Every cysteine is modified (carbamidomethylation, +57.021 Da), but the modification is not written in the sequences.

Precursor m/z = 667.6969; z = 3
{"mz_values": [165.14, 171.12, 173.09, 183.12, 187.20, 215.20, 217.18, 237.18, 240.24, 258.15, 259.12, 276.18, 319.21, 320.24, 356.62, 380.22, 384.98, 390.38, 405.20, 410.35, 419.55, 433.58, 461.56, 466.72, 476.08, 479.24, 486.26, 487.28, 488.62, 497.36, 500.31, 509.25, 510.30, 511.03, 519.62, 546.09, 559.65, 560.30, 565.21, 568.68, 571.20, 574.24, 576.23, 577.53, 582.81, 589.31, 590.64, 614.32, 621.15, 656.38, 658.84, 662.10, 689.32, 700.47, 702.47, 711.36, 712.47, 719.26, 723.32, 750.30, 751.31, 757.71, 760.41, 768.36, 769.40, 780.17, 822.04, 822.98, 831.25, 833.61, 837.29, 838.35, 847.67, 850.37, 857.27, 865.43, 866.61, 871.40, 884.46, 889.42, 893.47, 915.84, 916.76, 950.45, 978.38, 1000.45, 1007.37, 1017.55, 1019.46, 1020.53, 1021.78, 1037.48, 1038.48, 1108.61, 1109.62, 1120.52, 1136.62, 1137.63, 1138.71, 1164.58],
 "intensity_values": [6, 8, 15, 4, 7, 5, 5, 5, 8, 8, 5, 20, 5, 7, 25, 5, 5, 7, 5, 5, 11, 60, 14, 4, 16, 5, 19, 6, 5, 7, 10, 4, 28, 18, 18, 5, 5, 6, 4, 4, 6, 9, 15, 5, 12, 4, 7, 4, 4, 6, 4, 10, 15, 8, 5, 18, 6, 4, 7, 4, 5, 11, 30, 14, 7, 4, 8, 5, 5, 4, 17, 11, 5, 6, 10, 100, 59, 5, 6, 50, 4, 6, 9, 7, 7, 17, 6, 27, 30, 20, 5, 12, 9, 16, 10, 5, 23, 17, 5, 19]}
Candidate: RPGVSPEGGLSVPGPGAPLEK (confident, 99%)
PTMs: none | Chemical formula: C88H145N25O28 | Calculated monoisotopic mass: 2000.0691 Da | Error: -0.1 ppm | Intensity explained: 51% | Bond coverage: 11 of 20 | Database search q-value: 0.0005 | Protein match: Uncharacterized protein C6orf47 (C6orf47, O95873) | Location: 127-147 | Species: Homo sapiens | Observed mass: 2000.069 Da | Residues the ladder does not order: R1-S5, P6-E7, G16-A17, P18-L19, E20-K21
Fragment matches: 276.18 (y2+) | 486.26 (y4+) | 614.32 (y6+) | 711.36 (y7+) | 768.36 (y8+) | 865.43 (y9+) | 433.58 (y9++) | 1164.58 (y12+) | 582.81 (y12++) | 497.36 (b5+) | 723.32 (b7+) | 837.29 (b9+) | 950.45 (b10+) | 476.08 (b10++) | 1037.48 (b11+) | 519.62 (b11++) | 1136.62 (b12+) | 258.15 (y2-H2O+) | 751.31 (y8-NH3+) | 479.24 (b5-H2O+) | 576.23 (b6-H2O+) | 1019.46 (b11-H2O+) | 510.30 (b11-H2O++) | 487.28 (y4+ isotope) | 712.47 (y7+ isotope) | 769.40 (y8+ isotope) | 838.35 (b9+ isotope) | 866.61 (y9+ isotope) | 1020.53 (b11-H2O+ isotope) | 1038.48 (b11+ isotope) | 1137.63 (b12+ isotope)

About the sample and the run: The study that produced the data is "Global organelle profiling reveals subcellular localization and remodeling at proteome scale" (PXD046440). Species listed for the study: Homo sapiens and Human coronavirus OC43. Sample details: strain: HEK293; material: cells. The proteins were cleaved with trypsin. Fragmentation: HCD; instrument: Orbitrap Fusion Lumos. Expect fragment mass errors of up to 0.5 m/z.